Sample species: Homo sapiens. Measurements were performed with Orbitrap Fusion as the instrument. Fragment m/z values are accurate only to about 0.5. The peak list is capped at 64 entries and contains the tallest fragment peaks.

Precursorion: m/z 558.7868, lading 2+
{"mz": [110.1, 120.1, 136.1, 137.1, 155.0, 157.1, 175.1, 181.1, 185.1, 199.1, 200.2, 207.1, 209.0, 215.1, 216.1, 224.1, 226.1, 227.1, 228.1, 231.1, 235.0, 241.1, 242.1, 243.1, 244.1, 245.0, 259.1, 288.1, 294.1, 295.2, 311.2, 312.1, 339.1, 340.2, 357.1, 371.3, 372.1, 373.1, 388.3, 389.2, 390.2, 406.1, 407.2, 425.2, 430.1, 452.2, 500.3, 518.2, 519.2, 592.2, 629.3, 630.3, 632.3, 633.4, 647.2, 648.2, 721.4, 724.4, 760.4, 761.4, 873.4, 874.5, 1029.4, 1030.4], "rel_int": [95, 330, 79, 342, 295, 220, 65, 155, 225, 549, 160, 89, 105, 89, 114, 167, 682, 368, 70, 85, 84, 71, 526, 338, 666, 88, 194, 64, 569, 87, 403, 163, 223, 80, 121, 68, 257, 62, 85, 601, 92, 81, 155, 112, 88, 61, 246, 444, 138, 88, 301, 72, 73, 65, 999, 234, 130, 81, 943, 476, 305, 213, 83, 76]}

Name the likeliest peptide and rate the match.
ENILEEFSK[Label:13C(6)15N(2)], probability 99%

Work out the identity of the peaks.
155.0: y1; 242.1: y2; 389.2: y3; 518.2: y4; 647.2: y5; 760.4: y6; 873.4: y7; 244.1: b2; 357.1: b3; 137.1: y1-H2O; 224.1: y2-H2O; 371.3: y3-H2O; 372.1: y3-NH3; 226.1: b2-H2O; 339.1: b3-H2O; 452.2: b4-H2O; 216.1: a2; 120.1: immonium F; 373.1: y3-NH3 isotope; 390.2: y3 isotope; 519.2: y4 isotope; 648.2: y5 isotope; 761.4: y6 isotope; 874.5: y7 isotope

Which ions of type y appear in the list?
y1, y2, y3, y4, y5, y6 and y7.

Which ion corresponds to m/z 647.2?
The peak at m/z 647.2 is the ion y5, which here means the last 5 residues (EEFSK), charge 1+.